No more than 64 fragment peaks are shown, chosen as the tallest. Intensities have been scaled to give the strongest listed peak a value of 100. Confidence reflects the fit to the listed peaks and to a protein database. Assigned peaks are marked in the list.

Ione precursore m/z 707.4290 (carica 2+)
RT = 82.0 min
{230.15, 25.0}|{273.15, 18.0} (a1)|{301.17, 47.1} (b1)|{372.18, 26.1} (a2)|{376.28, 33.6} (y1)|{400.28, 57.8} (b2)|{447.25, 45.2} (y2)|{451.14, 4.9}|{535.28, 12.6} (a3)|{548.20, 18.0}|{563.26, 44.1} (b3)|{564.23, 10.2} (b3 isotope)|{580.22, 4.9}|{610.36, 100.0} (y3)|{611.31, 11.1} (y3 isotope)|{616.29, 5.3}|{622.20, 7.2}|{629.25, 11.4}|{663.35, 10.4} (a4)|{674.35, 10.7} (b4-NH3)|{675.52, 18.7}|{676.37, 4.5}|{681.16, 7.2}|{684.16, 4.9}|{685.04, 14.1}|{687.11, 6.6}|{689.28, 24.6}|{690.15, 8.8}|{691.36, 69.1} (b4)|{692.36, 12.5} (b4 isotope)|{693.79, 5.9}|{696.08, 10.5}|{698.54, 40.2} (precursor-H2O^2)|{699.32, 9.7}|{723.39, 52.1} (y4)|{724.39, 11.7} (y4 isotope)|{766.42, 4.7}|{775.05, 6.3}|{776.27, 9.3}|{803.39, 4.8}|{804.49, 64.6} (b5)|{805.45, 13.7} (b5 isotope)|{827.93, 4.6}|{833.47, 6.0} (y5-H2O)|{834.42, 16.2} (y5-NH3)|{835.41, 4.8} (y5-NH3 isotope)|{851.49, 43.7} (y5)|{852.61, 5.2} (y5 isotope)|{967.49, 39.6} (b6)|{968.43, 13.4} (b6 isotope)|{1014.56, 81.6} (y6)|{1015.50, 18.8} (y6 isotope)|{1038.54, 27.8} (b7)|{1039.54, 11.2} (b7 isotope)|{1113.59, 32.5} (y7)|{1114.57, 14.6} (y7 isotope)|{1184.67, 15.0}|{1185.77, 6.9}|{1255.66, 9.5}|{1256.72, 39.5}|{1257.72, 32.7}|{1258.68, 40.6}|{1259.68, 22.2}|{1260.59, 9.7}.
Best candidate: (tmt)-AVYQIYAK(tmt)
Match probability: 99%
Molecular formula: C62[13C]8H110N12[15N]2O16 | Monoisotopic mass: 1412.8433 Da | Mass error: +0.1 ppm | Protein match: Protein C-mannosyl-transferase DPY19L3 (DPY19L3, Q6ZPD9) | Residues: 610-617 | Taxon: Homo sapiens | Neutral mass: 1412.843 Da | Residues the ladder does not order: none

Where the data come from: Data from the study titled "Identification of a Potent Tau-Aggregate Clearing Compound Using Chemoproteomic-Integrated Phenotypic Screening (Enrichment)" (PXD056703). Species: Homo sapiens. Chemoproteomic target identification for a tau-aggregate clearing compound: SH-SY5Y cells were treated with photoaffinity/alkyne probe compounds with or without excess competitor compound, and probe-labelled proteins were enriched and quantified by TMT multiplexing. The study aims to find the protein targets (e.g. ER thioredoxin-domain proteins) that mediate tau aggregate clearance. Sample conditions: strain: SH-SY5Y; material: cell lysate; extract: streptavidin enrichment of probe-labelled proteins. The digest was prepared with trypsin. Acquisition: CID on Orbitrap Fusion Lumos. MS2 resolution: low (0.5 m/z tolerance).